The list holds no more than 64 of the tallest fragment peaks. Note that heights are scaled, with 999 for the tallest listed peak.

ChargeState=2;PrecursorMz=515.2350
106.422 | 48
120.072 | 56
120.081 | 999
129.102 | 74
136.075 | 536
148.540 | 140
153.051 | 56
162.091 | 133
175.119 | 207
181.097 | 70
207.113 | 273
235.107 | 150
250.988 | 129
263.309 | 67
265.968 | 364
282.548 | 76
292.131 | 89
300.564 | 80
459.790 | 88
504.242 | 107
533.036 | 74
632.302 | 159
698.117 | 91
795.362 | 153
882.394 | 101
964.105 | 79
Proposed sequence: FSYQEAER, probability 0.99
Chemical formula: C45H64N12O16; Calculated mass: 1028.4563 Da; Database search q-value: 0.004; Order not fixed by the main ion series: E5-E7
Fragment annotation:
ion	m/z
y1	175.12
y4	504.24
y5	632.30
y6	795.36
y7	882.39
b2	235.11
a2	207.11
int YQ	292.13
immonium F	120.08
immonium Y	136.08

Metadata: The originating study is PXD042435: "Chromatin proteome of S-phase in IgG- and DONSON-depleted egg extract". The sample is from Xenopus laevis. Recorded for this sample: material: egg extract replicating chromatin; fraction: band 04. Digestion: trypsin. Run on Orbitrap Fusion Lumos.